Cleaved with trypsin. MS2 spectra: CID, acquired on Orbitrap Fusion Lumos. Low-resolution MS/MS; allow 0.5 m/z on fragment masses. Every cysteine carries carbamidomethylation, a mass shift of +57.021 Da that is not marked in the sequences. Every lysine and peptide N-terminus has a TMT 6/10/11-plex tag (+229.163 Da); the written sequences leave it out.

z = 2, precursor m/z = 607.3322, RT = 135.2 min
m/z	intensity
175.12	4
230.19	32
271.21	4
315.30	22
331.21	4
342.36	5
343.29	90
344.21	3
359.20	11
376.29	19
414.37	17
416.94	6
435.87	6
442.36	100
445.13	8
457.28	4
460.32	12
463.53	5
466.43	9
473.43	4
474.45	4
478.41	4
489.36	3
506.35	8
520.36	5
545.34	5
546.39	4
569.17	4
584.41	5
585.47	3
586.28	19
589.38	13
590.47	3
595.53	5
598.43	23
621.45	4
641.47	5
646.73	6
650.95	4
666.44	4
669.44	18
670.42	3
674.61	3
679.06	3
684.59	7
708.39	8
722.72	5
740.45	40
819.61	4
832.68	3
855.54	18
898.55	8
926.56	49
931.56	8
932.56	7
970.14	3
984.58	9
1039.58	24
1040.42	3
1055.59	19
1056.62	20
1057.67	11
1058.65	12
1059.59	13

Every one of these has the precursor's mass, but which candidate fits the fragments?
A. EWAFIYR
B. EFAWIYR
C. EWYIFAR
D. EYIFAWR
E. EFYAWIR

E
Matched b and y ions by option: 7 for A, 6 for B, 8 for C, 4 for D and 11 for E.

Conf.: 99%
Identified fragments:
175.12 → y1
545.34 → y4
708.39 → y5
855.54 → y6
359.20 → b1
506.35 → b2
669.44 → b3
740.45 → b4
926.56 → b5
1039.58 → b6
271.21 → y2-NH3
457.28 → y3-NH3
331.21 → a1
478.41 → a2
641.47 → a3
898.55 → a5
598.43 → prec-H2O++
670.42 → b3 isotope
1040.42 → b6 isotope